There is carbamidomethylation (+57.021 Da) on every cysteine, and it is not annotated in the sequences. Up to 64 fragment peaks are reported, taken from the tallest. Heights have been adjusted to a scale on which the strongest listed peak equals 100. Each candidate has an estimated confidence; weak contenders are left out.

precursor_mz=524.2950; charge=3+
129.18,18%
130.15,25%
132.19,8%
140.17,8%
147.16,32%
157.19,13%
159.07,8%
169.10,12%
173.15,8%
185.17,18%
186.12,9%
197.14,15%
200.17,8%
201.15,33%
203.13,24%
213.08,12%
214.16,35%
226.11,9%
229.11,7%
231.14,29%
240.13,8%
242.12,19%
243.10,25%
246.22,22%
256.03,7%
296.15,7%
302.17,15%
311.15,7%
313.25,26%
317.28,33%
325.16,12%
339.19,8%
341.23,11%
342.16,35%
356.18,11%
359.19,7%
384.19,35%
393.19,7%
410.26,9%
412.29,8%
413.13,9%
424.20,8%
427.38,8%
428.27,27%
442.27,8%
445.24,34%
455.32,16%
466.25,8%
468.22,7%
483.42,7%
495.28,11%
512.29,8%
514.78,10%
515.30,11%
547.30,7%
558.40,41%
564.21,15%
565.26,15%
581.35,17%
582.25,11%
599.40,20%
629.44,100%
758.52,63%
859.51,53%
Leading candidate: VNQIGSITEAIQAVK (very strong)
Modifications: none
Chemical formula: C68H119N19O23
Calculated mass: 1569.8726 Da
Error: -6.0 ppm
Share of listed intensity explained: 55%
Bond coverage: 13 of 14
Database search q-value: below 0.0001
From protein: phosphopyruvate hydratase (AB1Y20_018070, A0AB34JN10)
Residues: 421-435
Organism: Prymnesium parvum
Measured neutral mass: 1569.863 Da
Order not fixed by the main ion series: V1-N2
Ion assignments:
147.16 → y1 +K
246.22 → y2 +V
317.28 → y3 +A
159.07 → y3++
445.24 → y4 +Q
558.40 → y5 +I
629.44 → y6 +A
758.52 → y7 +E
859.51 → y8 +T
214.16 → b2 +VN
342.16 → b3 +Q
455.32 → b4 +I
512.29 → b5 +G
599.40 → b6 +S
129.18 → y1-H2O
130.15 → y1-NH3
229.11 → y2-NH3
428.27 → y4-NH3
197.14 → b2-NH3
325.16 → b3-NH3
495.28 → b5-NH3
581.35 → b6-H2O

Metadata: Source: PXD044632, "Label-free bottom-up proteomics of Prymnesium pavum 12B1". Sampled organism(s): Prymnesium parvum. Conditions of this sample: strain: 12B1; material: lyophilized cell pellet; extract: tryptic peptides (urea/SDS lysate). Peptides were produced with trypsin as the protease. Which instrument and fragmentation? Orbitrap Fusion and HCD. Fragment masses are of low resolution, good to about 0.5 m/z.